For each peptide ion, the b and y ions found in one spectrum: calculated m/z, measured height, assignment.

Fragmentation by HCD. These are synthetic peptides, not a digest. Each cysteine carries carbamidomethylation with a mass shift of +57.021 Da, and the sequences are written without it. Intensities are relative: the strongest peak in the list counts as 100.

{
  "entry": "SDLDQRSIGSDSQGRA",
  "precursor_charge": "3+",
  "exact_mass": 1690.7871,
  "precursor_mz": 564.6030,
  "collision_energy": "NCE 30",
  "ms2": [[1174.533, 1, "b11"], [977.465, 2, "y10"], [972.474, 6, "b9"], [915.453, 6, "b8"], [890.433, 3, "y9"], [802.885, 16, "y15²⁺"], [802.369, 17, "b7"], [777.349, 65, "y8"], [745.371, 86, "y14²⁺"], [720.327, 15, "y7"], [715.337, 5, "b6"], [688.829, 100, "y13²⁺"], [633.295, 20, "y6"], [631.316, 80, "y12²⁺"], [587.770, 1, "b11²⁺"], [567.286, 15, "y11²⁺"], [530.257, 1, "b10²⁺"], [518.268, 42, "y5"], [486.741, 3, "b9²⁺"], [458.230, 2, "b8²⁺"], [431.236, 14, "y4"], [431.177, 5, "b4"], [401.688, 11, "b7²⁺"], [389.178, 3, "y8²⁺"], [360.667, 2, "y7²⁺"], [358.172, 5, "b6²⁺"], [317.151, 3, "y6²⁺"], [316.150, 9, "b3"], [303.178, 18, "y3"], [259.638, 4, "y5²⁺"], [203.066, 54, "b2"]]
}

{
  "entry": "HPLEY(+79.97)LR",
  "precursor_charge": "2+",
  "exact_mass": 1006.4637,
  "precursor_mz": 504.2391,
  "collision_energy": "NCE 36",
  "ms2": [[870.412, 100, "y6"], [833.359, 3, "b6"], [773.359, 66, "y5"], [660.275, 46, "y4"], [531.233, 17, "y3"], [477.246, 1, "b4"], [435.710, 17, "y6²⁺"], [288.203, 3, "y2"], [235.119, 40, "b2"], [175.119, 25, "y1"]]
}

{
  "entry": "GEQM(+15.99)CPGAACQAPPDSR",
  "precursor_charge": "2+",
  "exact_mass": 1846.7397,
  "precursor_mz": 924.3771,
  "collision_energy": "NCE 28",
  "ms2": [[1386.589, 7, "y13"], [1277.471, 22, "b12"], [1226.558, 38, "y12"], [1206.434, 4, "b11"], [1129.505, 4, "y11"], [1078.375, 2, "b10"], [1072.484, 3, "y10"], [1001.447, 13, "y9"], [930.410, 13, "y8"], [918.344, 6, "b9"], [847.307, 7, "b8"], [831.345, 6, "y15²⁺"], [776.270, 1, "b7"], [770.379, 5, "y7"], [767.316, 5, "y14²⁺"], [719.249, 1, "b6"], [693.798, 4, "y13²⁺"], [642.321, 15, "y6"], [622.196, 13, "b5"], [613.783, 6, "y12²⁺"], [571.283, 100, "y5"], [474.231, 8, "y4"], [462.165, 9, "b4"], [377.178, 2, "y3"], [315.130, 5, "b3"], [262.151, 15, "y2"], [175.119, 3, "y1"]]
}

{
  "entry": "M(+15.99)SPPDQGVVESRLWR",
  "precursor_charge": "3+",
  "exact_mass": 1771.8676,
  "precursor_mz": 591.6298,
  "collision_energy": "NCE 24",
  "ms2": [[813.423, 8, "y14²⁺"], [769.907, 100, "y13²⁺"], [721.381, 31, "y12²⁺"], [672.855, 5, "y11²⁺"], [615.341, 8, "y10²⁺"], [551.312, 3, "y9²⁺"], [359.211, 5, "y5²⁺"], [332.127, 2, "b3"], [235.075, 28, "b2"]]
}

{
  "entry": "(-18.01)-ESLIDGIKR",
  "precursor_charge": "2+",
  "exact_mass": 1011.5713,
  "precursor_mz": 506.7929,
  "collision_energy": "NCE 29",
  "ms2": [[701.430, 17, "y6"], [597.288, 6, "b6"], [588.346, 100, "y5"], [540.266, 6, "b5"], [473.319, 70, "y4"], [451.277, 2, "y8²⁺"], [425.239, 17, "b4"], [416.298, 4, "y3"], [407.761, 13, "y7²⁺"], [351.219, 29, "y6²⁺"], [312.155, 10, "b3"], [303.214, 15, "y2"], [294.677, 12, "y5²⁺"], [237.163, 5, "y4²⁺"], [199.071, 1, "b2"], [175.119, 17, "y1"]]
}

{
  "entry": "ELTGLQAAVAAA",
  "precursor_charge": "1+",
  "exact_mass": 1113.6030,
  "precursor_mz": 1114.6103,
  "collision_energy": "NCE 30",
  "ms2": [[954.525, 20, "b10"], [883.488, 38, "b9"], [784.420, 100, "b8"], [713.383, 75, "b7"], [642.346, 43, "b6"], [514.287, 53, "b5"], [401.203, 38, "b4"], [243.134, 16, "b2"]]
}

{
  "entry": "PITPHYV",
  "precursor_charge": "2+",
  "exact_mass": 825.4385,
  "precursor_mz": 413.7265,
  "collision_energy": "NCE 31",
  "ms2": [[729.393, 16, "y6"], [616.309, 15, "y5"], [546.303, 33, "b5"], [515.261, 70, "y4"], [418.208, 100, "y3"], [409.245, 7, "b4"], [312.192, 21, "b3"], [281.150, 33, "y2"], [273.655, 43, "b5²⁺"], [211.144, 35, "b2"], [118.086, 16, "y1"]]
}

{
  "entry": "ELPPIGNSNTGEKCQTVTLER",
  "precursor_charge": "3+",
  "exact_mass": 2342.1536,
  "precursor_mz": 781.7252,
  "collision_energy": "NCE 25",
  "ms2": [[1051.021, 100, "y19²⁺"], [1002.494, 80, "y18²⁺"], [897.426, 40, "y16²⁺"], [243.134, 20, "b2"]]
}